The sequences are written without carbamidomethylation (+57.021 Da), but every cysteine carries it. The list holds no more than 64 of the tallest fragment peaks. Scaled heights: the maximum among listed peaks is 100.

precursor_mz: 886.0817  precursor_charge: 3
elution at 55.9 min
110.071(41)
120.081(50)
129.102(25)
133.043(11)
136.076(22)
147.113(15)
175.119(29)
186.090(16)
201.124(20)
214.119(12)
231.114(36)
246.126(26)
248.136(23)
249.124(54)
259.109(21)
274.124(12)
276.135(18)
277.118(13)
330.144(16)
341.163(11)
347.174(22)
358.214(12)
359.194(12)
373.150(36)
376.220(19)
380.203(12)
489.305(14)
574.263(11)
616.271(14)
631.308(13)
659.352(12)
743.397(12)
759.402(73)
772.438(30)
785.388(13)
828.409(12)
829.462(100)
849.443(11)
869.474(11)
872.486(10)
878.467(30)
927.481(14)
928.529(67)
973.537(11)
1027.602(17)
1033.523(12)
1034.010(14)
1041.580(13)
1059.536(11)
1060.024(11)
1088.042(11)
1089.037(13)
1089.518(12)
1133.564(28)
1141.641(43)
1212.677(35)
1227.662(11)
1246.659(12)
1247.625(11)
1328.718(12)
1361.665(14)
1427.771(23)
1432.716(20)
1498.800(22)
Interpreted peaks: 147.113 y1 +K, 759.402 y6, 380.203 y6(2+), 872.486 y7 +L, 973.537 y8 +T, 1133.564 y9 +C, 1246.659 y10 +I, 1361.665 y11 +D, 1432.716 y12 +A, 785.388 y13(2+) +H, 277.118 b2 +EF, 129.102 y1-H2O, 1089.037 y18-H2O(2+), 1089.518 y18-NH3(2+), 259.109 b2-H2O, 373.150 b3-H2O, 249.124 a2, 110.071 immonium H, 120.081 immonium F, 133.043 immonium C(cam)
ID: EFNAETFTFHADICTLPETERK [99%]
Precursor error: -1.6 ppm
Source protein: Albumin (ALB, P49065)
Position in protein: 525-546
Taxon: Oryctolagus cuniculus
Measured neutral mass: 2655.223 Da
Order not fixed by the main ion series: E1-F2, N3-F9, P17-R21

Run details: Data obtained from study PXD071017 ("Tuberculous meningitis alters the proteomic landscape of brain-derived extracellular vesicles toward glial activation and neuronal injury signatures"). Sample from Oryctolagus cuniculus. Experimental condition: material: brain-derived extracellular vesicles. The proteins underwent trypsin digestion. Acquisition instrument: Orbitrap Exploris 240.